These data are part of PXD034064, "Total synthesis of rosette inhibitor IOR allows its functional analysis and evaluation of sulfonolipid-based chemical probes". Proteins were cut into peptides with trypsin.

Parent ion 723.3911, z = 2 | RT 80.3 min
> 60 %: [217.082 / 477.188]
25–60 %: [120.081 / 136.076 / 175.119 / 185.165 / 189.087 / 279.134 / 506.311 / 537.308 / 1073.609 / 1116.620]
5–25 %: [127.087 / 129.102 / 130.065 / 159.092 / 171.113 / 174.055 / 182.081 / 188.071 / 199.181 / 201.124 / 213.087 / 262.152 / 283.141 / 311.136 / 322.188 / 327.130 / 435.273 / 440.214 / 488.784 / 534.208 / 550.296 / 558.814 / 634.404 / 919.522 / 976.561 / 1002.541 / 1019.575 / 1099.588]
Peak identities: -
Sequence: unidentified
Neutral mass: 1444.768 Da